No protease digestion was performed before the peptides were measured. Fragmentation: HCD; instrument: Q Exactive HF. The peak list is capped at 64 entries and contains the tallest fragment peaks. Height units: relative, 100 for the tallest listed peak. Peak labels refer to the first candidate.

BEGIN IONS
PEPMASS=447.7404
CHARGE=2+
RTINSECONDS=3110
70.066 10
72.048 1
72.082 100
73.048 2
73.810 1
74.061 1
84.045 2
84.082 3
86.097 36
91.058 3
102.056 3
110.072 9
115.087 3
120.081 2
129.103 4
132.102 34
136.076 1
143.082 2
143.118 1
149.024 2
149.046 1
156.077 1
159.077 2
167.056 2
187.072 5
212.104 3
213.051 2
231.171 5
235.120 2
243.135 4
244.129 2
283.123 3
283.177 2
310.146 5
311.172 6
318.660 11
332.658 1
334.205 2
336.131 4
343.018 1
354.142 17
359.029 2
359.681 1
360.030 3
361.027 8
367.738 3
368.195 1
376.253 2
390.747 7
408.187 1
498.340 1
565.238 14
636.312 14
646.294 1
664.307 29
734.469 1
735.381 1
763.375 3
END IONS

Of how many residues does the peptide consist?
Peptide length = 8 residues.

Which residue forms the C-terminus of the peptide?
Residue: leucine or isoleucine (L/I).

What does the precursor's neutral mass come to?
By the relation M = (m/z − 1.00728) × 2, M is 893.466 Da.

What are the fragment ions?
132.102 y1 +L
231.171 y2 +V
354.142 b3 +SEH
565.238 b5 +PN
283.123 b5++
664.307 b6 +V
332.658 b6++
763.375 b7 +V
336.131 b3-H2O
646.294 b6-H2O
636.312 a6
735.381 a7
212.104 internal-PN
235.120 internal-HP
311.172 internal-PNV
70.066 Imm-P
72.082 Imm-V
84.045 Imm-E-H2O
86.097 Imm-L/I
102.056 Imm-E
110.072 Imm-H

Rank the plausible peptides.
SEHPNVVL
Est. probability: 90%
Alternative assignments: nothing close

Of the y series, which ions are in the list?
y1 and y2.

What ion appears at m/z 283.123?
m/z 283.123 = b5++; the first 5 residues (SEHPN), charge 2+.

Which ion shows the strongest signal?
The peak at m/z 72.082 is assigned to Imm-V, which represents the immonium ion of valine.

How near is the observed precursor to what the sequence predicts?
Using the theoretical m/z of 447.7376, one obtains an error of +6.2 ppm.